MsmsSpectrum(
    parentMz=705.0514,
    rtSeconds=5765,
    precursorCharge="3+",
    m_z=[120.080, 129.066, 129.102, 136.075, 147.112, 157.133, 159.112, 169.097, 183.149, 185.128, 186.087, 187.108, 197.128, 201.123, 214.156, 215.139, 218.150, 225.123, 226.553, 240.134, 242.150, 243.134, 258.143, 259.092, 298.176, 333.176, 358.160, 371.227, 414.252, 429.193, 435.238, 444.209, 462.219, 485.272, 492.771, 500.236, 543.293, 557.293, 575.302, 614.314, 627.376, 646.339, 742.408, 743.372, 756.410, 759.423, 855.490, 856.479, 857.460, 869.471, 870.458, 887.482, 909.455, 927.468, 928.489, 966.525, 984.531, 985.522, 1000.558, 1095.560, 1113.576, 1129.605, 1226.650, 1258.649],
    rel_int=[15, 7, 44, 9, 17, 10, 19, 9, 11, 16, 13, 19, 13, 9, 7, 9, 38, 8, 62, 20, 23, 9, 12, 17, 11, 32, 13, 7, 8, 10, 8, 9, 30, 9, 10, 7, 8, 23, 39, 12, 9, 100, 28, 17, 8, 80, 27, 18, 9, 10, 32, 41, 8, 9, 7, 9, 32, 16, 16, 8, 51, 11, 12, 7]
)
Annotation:
| m/z | ion |
|---|---|
| 147.11 | y1 +K |
| 218.15 | y2 +A |
| 333.18 | y3 +D |
| 462.22 | y4 +E |
| 575.30 | y5 +L |
| 646.34 | y6 +A |
| 759.42 | y7 +I |
| 887.48 | y8 +Q |
| 1000.56 | y9 +L |
| 1129.61 | y10 +E |
| 1258.65 | y11 +E |
| 187.11 | b2 +VS |
| 258.14 | b3 +A |
| 371.23 | b4 +L |
| 627.38 | b6 +KQ |
| 742.41 | b7 +D |
| 855.49 | b8 +I |
| 984.53 | b9 +E |
| 492.77 | b9^2 |
| 1113.58 | b10 +E |
| 557.29 | b10^2 |
| 1226.65 | b11 +L |
| 129.10 | y1-18 |
| 201.12 | y2-17 |
| 444.21 | y4-18 |
| 869.47 | y8-18 |
| 870.46 | y8-17 |
| 435.24 | y8-18^2 |
| 169.10 | b2-18 |
| 240.13 | b3-18 |
| 966.53 | b9-18 |
| 1095.56 | b10-18 |
| 159.11 | a2 |
| 157.13 | int(AL-28) |
| 185.13 | int(AL) |
| 214.16 | int(LQ-28) |
| 215.14 | int(IE-28) |
| 225.12 | int(IE-18) |
| 242.15 | int(LQ) |
| 243.13 | int(IE) |
| 259.09 | int(EE) |
| 358.16 | int(DIE) |
| 485.27 | int(LKQD) |
| 500.24 | int(EELQ) |
ID: VSALKQDIEELQIALEDAK (confident)
Mods: none
Molecular formula: C92H157N23O33
Precursor mass error: +0.5 ppm
Explained intensity: 78%
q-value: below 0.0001

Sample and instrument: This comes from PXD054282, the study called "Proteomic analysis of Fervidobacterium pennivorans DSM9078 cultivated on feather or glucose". In terms of species, the sample is from Fervidobacterium pennivorans DSM 9078. Sample details: strain: DSM 9078; genome: CP003260. The protein sample was treated with trypsin for digestion. MS/MS acquired on Orbitrap Exploris 480.